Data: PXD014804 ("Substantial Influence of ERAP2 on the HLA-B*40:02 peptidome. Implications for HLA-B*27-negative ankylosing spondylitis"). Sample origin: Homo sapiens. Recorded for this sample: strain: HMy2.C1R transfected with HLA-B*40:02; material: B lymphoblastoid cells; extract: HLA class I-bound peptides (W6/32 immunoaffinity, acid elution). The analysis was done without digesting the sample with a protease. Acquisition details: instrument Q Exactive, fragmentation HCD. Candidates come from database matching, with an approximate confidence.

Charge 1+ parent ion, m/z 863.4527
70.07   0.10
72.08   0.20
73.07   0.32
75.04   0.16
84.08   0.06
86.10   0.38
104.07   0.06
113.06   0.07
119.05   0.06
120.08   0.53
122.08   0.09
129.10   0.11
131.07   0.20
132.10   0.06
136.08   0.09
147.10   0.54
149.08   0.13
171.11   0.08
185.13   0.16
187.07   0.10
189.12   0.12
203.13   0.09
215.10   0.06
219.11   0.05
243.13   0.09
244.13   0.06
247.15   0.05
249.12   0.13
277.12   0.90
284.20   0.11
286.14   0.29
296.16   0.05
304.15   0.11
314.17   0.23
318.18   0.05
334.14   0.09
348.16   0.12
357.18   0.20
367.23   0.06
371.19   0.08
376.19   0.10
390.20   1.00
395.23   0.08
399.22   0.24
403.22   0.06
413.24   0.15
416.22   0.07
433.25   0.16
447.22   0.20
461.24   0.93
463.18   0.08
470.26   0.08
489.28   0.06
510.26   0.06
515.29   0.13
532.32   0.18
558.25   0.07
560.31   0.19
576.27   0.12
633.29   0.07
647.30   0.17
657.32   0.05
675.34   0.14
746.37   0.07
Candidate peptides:
1) FELAVDAV (firm)
Mods: none
Elemental formula: C40H62N8O13
Intensity explained: 60%
Bond coverage: 6 of 7
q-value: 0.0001
From protein: Ataxin-2-like protein (ATXN2L, Q8WWM7)
Protein positions: 156-163
Precursor neutral mass: 862.445 Da
Annotation: imm V (72.08), imm L/I (86.10), imm F (120.08), y2-18 (171.11), int(LA) (185.13), int(DA) (187.07), y2 (189.12), int(VD) (215.10), int(EL) (243.13), a2 (249.12), b2 (277.12), int(LAV) (284.20), y3-18 (286.14), int(ELA-18) (296.16), y3 (304.15), int(ELA) (314.17), int(AVDA) (357.18), b3 (390.20), int(LAVD) (399.22), y4 (403.22), int(ELAV) (413.24), b4 (461.24), b5 (560.31), b6-18 (657.32), b6 (675.34), b7 (746.37)